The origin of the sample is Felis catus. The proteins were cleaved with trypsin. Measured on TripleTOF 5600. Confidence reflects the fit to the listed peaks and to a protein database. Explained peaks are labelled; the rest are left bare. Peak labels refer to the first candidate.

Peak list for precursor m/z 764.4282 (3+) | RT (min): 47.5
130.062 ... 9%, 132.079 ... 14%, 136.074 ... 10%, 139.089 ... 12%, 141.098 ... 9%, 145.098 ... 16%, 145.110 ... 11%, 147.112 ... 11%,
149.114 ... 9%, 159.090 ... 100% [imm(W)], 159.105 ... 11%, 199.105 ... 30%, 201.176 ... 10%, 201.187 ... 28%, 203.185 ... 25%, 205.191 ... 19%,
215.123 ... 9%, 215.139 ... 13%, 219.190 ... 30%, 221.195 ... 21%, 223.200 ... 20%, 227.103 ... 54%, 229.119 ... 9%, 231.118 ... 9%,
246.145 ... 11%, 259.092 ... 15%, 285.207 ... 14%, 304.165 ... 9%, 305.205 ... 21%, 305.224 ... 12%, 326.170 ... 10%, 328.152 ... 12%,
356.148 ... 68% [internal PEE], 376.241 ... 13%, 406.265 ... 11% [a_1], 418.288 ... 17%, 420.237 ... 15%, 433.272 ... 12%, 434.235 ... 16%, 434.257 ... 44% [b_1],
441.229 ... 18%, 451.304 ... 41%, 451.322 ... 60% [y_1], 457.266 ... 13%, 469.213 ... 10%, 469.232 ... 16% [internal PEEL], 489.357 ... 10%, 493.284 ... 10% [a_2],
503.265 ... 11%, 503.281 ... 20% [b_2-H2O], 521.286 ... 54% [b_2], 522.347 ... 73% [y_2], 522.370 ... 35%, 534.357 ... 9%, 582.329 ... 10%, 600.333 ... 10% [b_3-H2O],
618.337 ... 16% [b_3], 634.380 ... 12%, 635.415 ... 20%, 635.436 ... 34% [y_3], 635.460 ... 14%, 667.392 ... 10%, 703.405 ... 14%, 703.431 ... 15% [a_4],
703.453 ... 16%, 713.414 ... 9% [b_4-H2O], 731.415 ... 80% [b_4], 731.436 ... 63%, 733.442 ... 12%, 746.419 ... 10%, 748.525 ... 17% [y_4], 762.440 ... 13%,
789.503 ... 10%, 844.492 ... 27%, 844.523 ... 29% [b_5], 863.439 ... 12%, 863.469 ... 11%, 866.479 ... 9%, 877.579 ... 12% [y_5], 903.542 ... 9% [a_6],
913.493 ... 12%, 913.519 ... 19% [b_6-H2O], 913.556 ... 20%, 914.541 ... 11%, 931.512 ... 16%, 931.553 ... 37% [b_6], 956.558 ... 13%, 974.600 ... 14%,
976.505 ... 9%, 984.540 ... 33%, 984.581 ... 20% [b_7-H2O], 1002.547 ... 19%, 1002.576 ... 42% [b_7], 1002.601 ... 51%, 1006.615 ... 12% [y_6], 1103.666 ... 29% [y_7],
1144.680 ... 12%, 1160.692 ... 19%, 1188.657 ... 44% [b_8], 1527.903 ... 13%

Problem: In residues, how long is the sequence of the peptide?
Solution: Peptide length = 15 residues.

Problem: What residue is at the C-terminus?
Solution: It is lysine (K).

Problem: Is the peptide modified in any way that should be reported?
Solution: Yes; an iTRAQ 8-plex tag on the N-terminus and an iTRAQ 8-plex tag on K15.

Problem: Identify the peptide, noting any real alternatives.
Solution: (itraq8)-ESPLISAWPEELIAK(itraq8) 0.90

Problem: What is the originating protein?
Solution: Hexose-6-phosphate dehydrogenase/glucose 1-dehydrogenase (H6PD, A0ABI8AH70), residues 721 to 735.

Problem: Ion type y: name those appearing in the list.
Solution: y1, y2, y3, y4, y5, y6 and y7.

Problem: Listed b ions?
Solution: b1, b2, b3, b4, b5, b6, b7 and b8.

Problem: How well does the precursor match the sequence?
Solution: Calculation gives m/z 764.4417, hence an error of -17.7 ppm.